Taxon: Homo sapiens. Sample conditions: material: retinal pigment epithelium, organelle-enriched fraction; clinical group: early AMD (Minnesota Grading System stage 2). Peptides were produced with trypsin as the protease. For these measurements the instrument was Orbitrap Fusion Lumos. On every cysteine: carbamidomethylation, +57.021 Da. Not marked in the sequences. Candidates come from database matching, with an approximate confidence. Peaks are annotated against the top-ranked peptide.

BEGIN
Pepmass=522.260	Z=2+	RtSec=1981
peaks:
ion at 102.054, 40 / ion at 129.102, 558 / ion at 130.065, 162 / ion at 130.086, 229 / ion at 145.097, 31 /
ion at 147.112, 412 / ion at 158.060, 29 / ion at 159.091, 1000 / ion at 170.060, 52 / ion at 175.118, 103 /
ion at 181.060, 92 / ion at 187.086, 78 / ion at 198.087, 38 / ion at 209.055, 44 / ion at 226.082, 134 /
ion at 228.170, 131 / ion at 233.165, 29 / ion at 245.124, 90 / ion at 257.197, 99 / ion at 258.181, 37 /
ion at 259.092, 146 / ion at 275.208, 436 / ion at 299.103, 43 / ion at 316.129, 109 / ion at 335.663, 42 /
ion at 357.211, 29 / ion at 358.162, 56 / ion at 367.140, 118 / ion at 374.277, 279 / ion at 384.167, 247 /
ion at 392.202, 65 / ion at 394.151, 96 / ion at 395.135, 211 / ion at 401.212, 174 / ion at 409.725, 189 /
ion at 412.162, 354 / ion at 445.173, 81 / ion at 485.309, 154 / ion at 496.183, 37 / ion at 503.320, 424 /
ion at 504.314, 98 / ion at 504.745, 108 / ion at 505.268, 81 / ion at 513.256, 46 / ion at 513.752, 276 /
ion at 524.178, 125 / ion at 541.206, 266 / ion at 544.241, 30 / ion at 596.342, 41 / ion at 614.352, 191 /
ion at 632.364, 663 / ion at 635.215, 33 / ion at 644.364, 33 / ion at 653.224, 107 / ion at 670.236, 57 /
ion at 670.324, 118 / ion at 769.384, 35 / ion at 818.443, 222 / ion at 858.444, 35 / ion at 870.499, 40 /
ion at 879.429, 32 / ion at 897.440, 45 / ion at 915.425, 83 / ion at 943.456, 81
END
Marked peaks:
- 147.112: y1
- 275.208: y2
- 374.277: y3
- 503.320: y4
- 632.364: y5
- 818.443: y6
- 409.725: y6(2+)
- 226.082: b2
- 412.162: b3
- 541.206: b4
- 129.102: y1-H2O
- 130.086: y1-NH3
- 257.197: y2-H2O
- 258.181: y2-NH3
- 485.309: y4-H2O
- 614.352: y5-H2O
- 401.212: y6-NH3(2+)
- 209.055: b2-NH3
- 394.151: b3-H2O
- 395.135: b3-NH3
- 524.178: b4-NH3
- 653.224: b5-NH3
- 198.087: a2
- 384.167: a3
- 513.256: precursor-H2O(2+)
- 513.752: precursor-NH3(2+)
- 228.170: VK internal
- 259.092: EE internal
- 316.129: WE internal
- 357.211: EVK internal
- 358.162: EEV internal
- 445.173: WEE internal
- 544.241: WEEV internal
- 102.054: immonium E
- 159.091: immonium W
Best candidate: [Glu->pyro-Glu]-ENWEEVKK
Confidence in the match: 75%
Neutral mass: 1042.505 Da